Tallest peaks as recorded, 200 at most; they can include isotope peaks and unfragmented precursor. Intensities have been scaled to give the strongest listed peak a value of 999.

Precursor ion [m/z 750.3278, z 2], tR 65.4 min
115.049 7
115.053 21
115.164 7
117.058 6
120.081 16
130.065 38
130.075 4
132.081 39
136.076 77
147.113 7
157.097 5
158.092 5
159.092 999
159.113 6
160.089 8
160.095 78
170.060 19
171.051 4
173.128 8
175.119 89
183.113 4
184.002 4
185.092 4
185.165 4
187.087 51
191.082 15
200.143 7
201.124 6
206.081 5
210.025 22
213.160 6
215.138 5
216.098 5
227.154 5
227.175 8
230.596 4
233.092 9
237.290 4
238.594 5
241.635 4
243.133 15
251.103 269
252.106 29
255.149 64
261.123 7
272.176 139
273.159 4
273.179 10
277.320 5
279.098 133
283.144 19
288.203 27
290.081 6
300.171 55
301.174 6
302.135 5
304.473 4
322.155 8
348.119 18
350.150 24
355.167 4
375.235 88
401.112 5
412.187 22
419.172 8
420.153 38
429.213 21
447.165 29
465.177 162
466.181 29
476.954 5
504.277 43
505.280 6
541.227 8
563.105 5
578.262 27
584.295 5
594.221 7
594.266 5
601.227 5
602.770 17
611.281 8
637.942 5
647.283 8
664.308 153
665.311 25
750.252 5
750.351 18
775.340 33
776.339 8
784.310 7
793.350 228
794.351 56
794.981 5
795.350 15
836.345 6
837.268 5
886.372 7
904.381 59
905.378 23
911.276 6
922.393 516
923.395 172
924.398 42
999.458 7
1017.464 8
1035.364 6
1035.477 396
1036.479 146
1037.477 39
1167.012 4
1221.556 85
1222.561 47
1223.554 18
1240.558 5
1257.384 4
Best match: DYWLEEC[Carbamidomethyl]ESLR [0.99]
PTMs: carbamidomethylation on C7
Elemental formula: C65H94N16O23S
Theoretical neutral mass: 1498.6398 Da
Precursor error: +0.8 ppm
Intensity explained: 87%
Backbone bonds with an ion: 9 of 10
Order taken from the database: D1-Y2
Annotation: immonium Y 136.076; y(1)-NH3 158.092; immonium W 159.092; immonium W isotope 160.095; int SL-CO 173.128; y(1) 175.119; int SL-H2O 183.113; int SL 201.124; int LE-CO 215.138; int LE 243.133; a(2) 251.103; a(2) isotope 252.106; int WL-CO 272.176; int WL-CO isotope 273.179; b(2) 279.098; y(2) 288.203; int EC[Carbamidomethyl] 290.081; int WL 300.171; int WL isotope 301.174; int YW-CO 322.155; int YW 350.150; y(3) 375.235; int WLE 429.213; b(3)-H2O 447.165; b(3) 465.177; b(3) isotope 466.181; y(4) 504.277; y(4) isotope 505.280; b(4) 578.262; y(9)-NH3++ 602.770; y(9)++ 611.281; y(5)-NH3 647.283; y(5) 664.308; y(5) isotope 665.311; y(6)-H2O 775.340; y(6)-H2O isotope 776.339; y(6) 793.350; y(6) isotope 794.351; y(6) 2nd isotope 795.350; b(6) 836.345; y(7)-H2O 904.381; y(7)-H2O isotope 905.378; y(7) 922.393; y(7) isotope 923.395; y(7) 2nd isotope 924.398; y(8)-H2O 1017.464; y(8) 1035.477; y(8) isotope 1036.479; y(8) 2nd isotope 1037.477; y(9) 1221.556; y(9) isotope 1222.561; y(9) 2nd isotope 1223.554

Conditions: Source species: Porites lobata. Sample details: material: coral fragment; extract: host S9 post-mitochondrial protein fraction, tryptic digest. Protein cleavage by trypsin. Instrument: Q Exactive, HCD.